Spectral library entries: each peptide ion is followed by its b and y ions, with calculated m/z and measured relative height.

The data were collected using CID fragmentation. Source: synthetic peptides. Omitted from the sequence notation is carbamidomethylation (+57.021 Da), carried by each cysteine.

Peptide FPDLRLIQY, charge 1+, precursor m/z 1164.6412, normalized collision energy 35
423.224	1	y3
473.239	1	b4
536.308	1	y4
629.341	2	b5
692.409	2	y5
742.425	1	b6
805.493	100	y6
855.509	2	b7
920.520	19	y7
983.567	6	b8
1017.573	1	y8

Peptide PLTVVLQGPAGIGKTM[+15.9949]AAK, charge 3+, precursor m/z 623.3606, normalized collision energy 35
211.144	3	b2
218.150	1	y2
269.139	1	y5²⁺
289.187	1	y3
312.192	3	b3
333.186	1	y6²⁺
361.697	1	y7²⁺
411.260	4	b4
418.239	1	y8²⁺
436.222	1	y4
446.750	1	y9²⁺
482.268	2	y10²⁺
510.329	6	b5
530.795	5	y11²⁺
537.270	2	y5
559.305	25	y12²⁺
623.335	1	y13²⁺
623.413	1	b6
665.365	1	y6
666.406	1	b14²⁺
679.877	30	y14²⁺
722.387	4	y7
729.411	42	y15²⁺
751.471	5	b7
778.945	22	y16²⁺
790.447	1	b16²⁺
808.493	1	b8
829.469	100	y17²⁺
835.471	2	y8
861.485	1	b18²⁺
886.011	5	y18²⁺
892.492	1	y9
905.545	1	b9
963.529	1	y10
976.583	1	b10
1033.604	1	b11
1060.582	1	y11
1117.603	1	y12
1146.688	1	b12
1203.710	1	b13
1245.662	1	y13
1358.746	1	y14
1432.852	1	b15
1457.814	1	y15

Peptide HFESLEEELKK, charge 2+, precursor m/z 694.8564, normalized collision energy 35
275.208	13	y2
285.135	40	b2
323.692	1	y5²⁺
372.172	7	b6²⁺
388.213	16	y6²⁺
388.292	16	y3
414.177	17	b3
488.271	9	y8²⁺
501.209	11	b4
501.214	11	b8²⁺
517.334	13	y4
614.293	20	b5
621.804	11	b10²⁺
626.327	63	y10²⁺
646.377	22	y5
743.336	23	b6
775.420	12	y6
872.378	32	b7
888.504	18	y7
975.536	25	y8
1001.421	33	b8
1104.578	100	y9
1114.505	53	b9
1242.600	19	b10
1251.647	47	y10

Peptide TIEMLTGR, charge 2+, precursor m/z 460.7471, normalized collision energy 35
175.119	1	y1
215.139	27	b2
223.640	1	y4²⁺
232.140	6	y2
289.160	1	y5²⁺
333.188	12	y3
344.182	11	b3
353.681	4	y6²⁺
410.223	1	y7²⁺
446.272	10	y4
475.222	4	b4
577.313	16	y5
588.306	7	b5
689.354	4	b6
706.355	100	y6
746.375	1	b7
819.439	1	y7

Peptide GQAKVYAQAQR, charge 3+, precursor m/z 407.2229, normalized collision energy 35
152.092	3	y2²⁺
175.119	4	y1
186.087	14	b2
242.648	6	b5²⁺
251.640	6	y4²⁺
257.124	4	b3
287.159	6	y5²⁺
303.178	8	y2
324.179	5	b6²⁺
359.698	14	b7²⁺
368.690	3	y6²⁺
374.215	33	y3
385.219	11	b4
418.225	1	y7²⁺
423.727	14	b8²⁺
459.246	7	b9²⁺
482.272	9	y8²⁺
484.288	4	b5
502.273	19	y4
517.791	100	y9²⁺
523.275	2	b10²⁺
573.310	6	y5
581.820	1	y10²⁺
647.351	5	b6
718.388	5	b7
835.442	1	y7
846.447	1	b8